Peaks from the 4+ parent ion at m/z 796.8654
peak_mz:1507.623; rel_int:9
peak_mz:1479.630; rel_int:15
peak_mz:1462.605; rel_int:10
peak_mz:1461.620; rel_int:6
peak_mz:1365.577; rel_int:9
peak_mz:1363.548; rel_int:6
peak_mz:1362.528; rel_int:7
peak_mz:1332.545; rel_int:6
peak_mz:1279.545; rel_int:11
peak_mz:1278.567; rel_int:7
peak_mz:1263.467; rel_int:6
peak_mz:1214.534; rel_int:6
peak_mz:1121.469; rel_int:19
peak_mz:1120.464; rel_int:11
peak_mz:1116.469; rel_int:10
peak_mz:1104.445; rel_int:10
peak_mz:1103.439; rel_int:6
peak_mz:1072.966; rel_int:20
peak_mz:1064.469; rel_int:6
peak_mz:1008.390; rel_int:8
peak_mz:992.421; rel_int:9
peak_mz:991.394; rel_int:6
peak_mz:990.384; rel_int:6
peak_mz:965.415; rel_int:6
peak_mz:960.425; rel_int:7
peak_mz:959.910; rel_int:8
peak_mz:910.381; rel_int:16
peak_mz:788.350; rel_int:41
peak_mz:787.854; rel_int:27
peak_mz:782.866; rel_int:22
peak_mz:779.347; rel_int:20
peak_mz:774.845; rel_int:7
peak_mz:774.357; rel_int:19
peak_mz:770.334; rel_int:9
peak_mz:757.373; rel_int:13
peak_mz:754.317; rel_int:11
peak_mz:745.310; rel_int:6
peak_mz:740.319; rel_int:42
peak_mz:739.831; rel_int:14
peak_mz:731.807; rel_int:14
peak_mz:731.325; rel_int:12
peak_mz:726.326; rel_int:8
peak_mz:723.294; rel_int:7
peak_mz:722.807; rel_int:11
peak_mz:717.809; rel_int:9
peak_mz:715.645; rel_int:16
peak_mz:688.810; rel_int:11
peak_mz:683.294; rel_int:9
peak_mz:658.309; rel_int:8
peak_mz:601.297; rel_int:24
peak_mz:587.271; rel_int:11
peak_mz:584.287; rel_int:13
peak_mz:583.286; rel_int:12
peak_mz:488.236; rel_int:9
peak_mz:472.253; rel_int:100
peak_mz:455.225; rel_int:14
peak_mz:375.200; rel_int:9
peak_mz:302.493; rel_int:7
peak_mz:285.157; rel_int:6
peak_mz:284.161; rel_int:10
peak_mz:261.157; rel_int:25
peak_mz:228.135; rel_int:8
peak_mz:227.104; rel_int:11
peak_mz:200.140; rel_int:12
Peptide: VSAEAEVAPVSPEVTQEVVEEHC[Cysteinyl]ASPEDK (very low, 35%)
Explained peaks:
488.236,y4
587.271,b6
683.294,y17³⁺
715.645,y18³⁺
757.373,b8
910.381,y15²⁺
959.910,y16²⁺
1072.966,y18²⁺
1116.469,y19²⁺
1214.534,y21²⁺
1263.467,y10
1362.528,y11
1461.620,y12

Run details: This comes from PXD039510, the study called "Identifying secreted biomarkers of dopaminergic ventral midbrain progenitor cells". Species of origin: Homo sapiens. Day 17 low-protein (0.2% N2) culture supernatant: urea denaturation, DTT/IAA, ethanol precipitation, trypsin digestion, iRT peptides; vesicles enriched by ultracentrifugation. Label-free DDA/DIA on Q Exactive HF-X. Recorded for this sample: method: label-free LC-MS/MS, Q Exactive HF-X. The protein sample was treated with trypsin for digestion. The spectra were recorded with HCD fragmentation.